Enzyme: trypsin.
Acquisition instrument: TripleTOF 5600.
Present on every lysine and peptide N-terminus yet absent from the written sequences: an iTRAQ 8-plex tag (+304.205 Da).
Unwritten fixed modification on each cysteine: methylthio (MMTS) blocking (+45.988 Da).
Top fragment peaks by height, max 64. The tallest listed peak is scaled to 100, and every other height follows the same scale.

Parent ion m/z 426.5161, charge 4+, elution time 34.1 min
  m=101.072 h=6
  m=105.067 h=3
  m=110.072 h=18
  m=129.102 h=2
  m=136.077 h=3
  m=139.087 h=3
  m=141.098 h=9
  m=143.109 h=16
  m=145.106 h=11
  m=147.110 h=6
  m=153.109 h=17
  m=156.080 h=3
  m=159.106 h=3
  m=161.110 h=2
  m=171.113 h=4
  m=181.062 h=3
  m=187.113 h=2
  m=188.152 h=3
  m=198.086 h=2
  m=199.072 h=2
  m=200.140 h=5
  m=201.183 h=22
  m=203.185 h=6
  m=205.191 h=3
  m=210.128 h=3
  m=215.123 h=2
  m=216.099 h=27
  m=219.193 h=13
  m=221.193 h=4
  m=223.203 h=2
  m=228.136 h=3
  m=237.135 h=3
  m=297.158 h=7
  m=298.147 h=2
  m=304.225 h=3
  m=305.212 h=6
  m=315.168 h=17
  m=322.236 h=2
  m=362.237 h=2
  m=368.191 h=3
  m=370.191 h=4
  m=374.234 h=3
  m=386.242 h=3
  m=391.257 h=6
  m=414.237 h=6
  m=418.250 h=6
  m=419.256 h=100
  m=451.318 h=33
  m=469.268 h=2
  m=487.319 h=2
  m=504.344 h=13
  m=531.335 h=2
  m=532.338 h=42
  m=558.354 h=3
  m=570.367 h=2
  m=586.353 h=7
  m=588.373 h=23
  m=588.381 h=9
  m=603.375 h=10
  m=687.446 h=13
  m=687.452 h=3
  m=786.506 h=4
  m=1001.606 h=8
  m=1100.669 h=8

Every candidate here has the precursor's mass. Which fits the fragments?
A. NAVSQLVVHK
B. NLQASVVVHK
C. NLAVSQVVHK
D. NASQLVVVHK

Candidate C.

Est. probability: 99%
Annotated peaks:
* 101.072 = immonium Q
* 110.072 = immonium H
* 171.113 = int(AV)
* 198.086 = int(SQ-H2O)
* 200.140 = int(QV-CO)
* 216.099 = int(SQ)
* 228.136 = int(QV)
* 237.135 = int(VH)
* 297.158 = int(VSQ-H2O)
* 305.212 = tag ion
* 315.168 = int(VSQ)
* 391.257 = a1+
* 414.237 = int(VSQV)
* 419.256 = b1+
* 451.318 = y1+
* 504.344 = a2+
* 532.338 = b2+
* 570.367 = y2-H2O+
* 586.353 = y8++
* 588.373 = y2+
* 603.375 = b3+
* 687.446 = y3+
* 786.506 = y4+
* 1001.606 = y6+
* 1100.669 = y7+